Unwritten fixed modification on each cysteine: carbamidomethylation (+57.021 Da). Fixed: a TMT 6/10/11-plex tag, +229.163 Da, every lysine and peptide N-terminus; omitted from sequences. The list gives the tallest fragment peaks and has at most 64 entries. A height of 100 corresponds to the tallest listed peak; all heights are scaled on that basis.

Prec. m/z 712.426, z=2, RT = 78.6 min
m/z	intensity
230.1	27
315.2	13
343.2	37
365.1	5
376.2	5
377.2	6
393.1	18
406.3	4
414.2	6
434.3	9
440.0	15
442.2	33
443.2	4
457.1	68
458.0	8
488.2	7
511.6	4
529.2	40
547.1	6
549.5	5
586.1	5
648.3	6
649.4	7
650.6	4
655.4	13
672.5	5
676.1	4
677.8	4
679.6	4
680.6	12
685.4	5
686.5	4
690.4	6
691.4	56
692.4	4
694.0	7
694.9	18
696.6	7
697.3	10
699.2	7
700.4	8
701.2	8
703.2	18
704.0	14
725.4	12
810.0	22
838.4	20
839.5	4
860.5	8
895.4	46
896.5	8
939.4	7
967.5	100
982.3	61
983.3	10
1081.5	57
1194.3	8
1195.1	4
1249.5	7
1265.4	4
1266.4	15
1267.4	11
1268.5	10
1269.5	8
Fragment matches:
457.1: y_4
699.2: y_6
895.4: y_8
982.3: y_9
1081.5: y_10
343.2: b_1
442.2: b_2
529.2: b_3
725.4: b_5
838.4: b_6
967.5: b_7
1249.5: b_10
440.0: y_4-NH3
315.2: a_1
414.2: a_2
697.3: a_5
703.2: precursor-H2O 2+
443.2: b_2 M+1
458.0: y_4 M+1
839.5: b_6 M+1
896.5: y_8 M+1
983.3: y_9 M+1
Ranked matches:
1. LVSPVLEPNAR	0.99
PTMs: only the fixed ones; Cleavages seen: 7 of 10; Protein match: Sucrase-isomaltase, intestinal (Mgam, A0A571BF69); Observed mass: 1422.837 Da; Specificity: one end was not made by the enzyme; Stretches of unproven order: P4-V5, P8-A10

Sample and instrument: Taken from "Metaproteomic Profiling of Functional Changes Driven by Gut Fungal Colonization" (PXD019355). Sample organism: Mus musculus. Experimental condition: material: jejunal tissue. The peptides come from proteins digested with trypsin. The fragmentation method was CID, and the measurements were made on Orbitrap Fusion Lumos. Fragments were measured at unit resolution, so match them within 0.5 m/z.